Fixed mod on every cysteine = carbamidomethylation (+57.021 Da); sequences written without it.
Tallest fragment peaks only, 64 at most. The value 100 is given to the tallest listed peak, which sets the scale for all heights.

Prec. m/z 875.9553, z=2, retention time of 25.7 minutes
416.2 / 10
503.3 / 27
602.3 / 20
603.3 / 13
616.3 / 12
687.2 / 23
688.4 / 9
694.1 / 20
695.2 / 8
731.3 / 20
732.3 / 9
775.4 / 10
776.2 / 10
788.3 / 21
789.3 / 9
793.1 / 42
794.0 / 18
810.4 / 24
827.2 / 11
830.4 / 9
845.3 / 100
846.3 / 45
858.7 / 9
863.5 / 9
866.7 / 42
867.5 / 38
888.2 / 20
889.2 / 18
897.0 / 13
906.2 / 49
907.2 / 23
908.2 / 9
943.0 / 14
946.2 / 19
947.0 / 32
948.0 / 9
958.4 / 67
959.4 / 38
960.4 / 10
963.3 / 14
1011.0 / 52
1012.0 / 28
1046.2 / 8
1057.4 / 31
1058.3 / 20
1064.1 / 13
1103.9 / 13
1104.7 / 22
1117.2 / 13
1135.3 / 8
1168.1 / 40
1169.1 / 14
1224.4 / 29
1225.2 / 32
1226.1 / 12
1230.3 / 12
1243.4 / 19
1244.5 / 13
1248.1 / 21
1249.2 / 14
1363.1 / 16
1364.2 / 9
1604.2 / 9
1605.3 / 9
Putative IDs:
* YTDQWVIGTALDLQK: 99%
Modifications: none | Calculated mass: 1749.8938 Da | Precursor mass error: +1.3 ppm | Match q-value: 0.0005
Identified fragments:
416.2 / 10 = ?
503.3 / 27 = y4
602.3 / 20 = ?
603.3 / 13 = ?
616.3 / 12 = y5
687.2 / 23 = y6
688.4 / 9 = ?
694.1 / 20 = b5
695.2 / 8 = b5 isotope
731.3 / 20 = ?
732.3 / 9 = ?
775.4 / 10 = ?
776.2 / 10 = b6-NH3
788.3 / 21 = y7
789.3 / 9 = y7 isotope
793.1 / 42 = b6
794.0 / 18 = b6 isotope
810.4 / 24 = ?
827.2 / 11 = y8-H2O
830.4 / 9 = ?
845.3 / 100 = y8
846.3 / 45 = y8 isotope
858.7 / 9 = ?
863.5 / 9 = ?
866.7 / 42 = precursor-H2O++
867.5 / 38 = ?
888.2 / 20 = b7-H2O
889.2 / 18 = ?
897.0 / 13 = ?
906.2 / 49 = b7
907.2 / 23 = b7 isotope
908.2 / 9 = ?
943.0 / 14 = ?
946.2 / 19 = b8-NH3
947.0 / 32 = ?
948.0 / 9 = ?
958.4 / 67 = y9
959.4 / 38 = y9 isotope
960.4 / 10 = ?
963.3 / 14 = b8
1011.0 / 52 = ?
1012.0 / 28 = ?
1046.2 / 8 = b9-H2O
1057.4 / 31 = y10
1058.3 / 20 = y10 isotope
1064.1 / 13 = b9
1103.9 / 13 = ?
1104.7 / 22 = ?
1117.2 / 13 = b10-H2O
1135.3 / 8 = b10
1168.1 / 40 = ?
1169.1 / 14 = ?
1224.4 / 29 = ?
1225.2 / 32 = ?
1226.1 / 12 = ?
1230.3 / 12 = b11-H2O
1243.4 / 19 = y11
1244.5 / 13 = y11 isotope
1248.1 / 21 = ?
1249.2 / 14 = ?
1363.1 / 16 = ?
1364.2 / 9 = ?
1604.2 / 9 = ?
1605.3 / 9 = ?

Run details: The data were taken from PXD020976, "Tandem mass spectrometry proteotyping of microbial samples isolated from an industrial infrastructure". Proteolytic enzyme: trypsin. The mass spectrometer used for acquisition was LTQ Orbitrap. The fragment scans are low resolution (about ±0.5 m/z).